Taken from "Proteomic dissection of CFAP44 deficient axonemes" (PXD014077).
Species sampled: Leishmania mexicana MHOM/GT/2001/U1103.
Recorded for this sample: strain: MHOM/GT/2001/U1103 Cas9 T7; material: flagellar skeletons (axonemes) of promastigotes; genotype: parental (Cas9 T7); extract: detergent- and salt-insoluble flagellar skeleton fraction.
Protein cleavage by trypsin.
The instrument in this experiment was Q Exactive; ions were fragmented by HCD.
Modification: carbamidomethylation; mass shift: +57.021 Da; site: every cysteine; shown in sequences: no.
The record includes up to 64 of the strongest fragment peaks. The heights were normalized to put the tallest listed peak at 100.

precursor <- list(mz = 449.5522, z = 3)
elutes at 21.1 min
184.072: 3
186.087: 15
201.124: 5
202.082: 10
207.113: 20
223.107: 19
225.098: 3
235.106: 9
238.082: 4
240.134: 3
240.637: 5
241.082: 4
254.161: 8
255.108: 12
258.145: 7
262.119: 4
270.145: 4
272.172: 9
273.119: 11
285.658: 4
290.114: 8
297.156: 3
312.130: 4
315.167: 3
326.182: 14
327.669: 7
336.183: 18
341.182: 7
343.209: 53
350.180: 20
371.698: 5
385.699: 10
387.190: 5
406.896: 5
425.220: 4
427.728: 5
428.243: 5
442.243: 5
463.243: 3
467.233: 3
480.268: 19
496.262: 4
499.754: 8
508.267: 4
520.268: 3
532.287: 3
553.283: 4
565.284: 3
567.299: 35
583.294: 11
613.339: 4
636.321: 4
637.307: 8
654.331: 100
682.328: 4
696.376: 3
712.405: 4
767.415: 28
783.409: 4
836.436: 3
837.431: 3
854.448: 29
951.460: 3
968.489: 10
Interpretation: GSYANSLSSHPRA (0.99)
Monoisotopic mass: 1345.6375 Da | Error: -2.0 ppm | Cleavages seen: 8 of 12 | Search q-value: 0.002 | Organism: Leishmania mexicana | Measured neutral mass: 1345.635 Da | Order not fixed by the main ion series: G1-Y3, P11-A13
Annotation:
  184.072 internal NS-H2O
  186.087 internal AN
  201.124 internal SL
  202.082 internal NS
  207.113 internal YA-CO
  225.098 internal SH
  235.106 internal YA
  240.637 y4^2
  254.161 internal PR
  255.108 internal ANS-H2O
  273.119 internal ANS
  290.114 b3-H2O
  297.156 internal NSL-H2O
  312.130 internal SSH
  315.167 internal NSL
  326.182 y3-NH3
  327.669 y6^2
  343.209 y3
  427.728 y8^2
  463.243 y4-NH3
  480.268 y4
  520.268 y10^2
  567.299 y5
  636.321 y6-H2O
  637.307 y6-NH3
  654.331 y6
  767.415 y7
  836.436 y8-H2O
  854.448 y8
  951.460 y9-NH3
  968.489 y9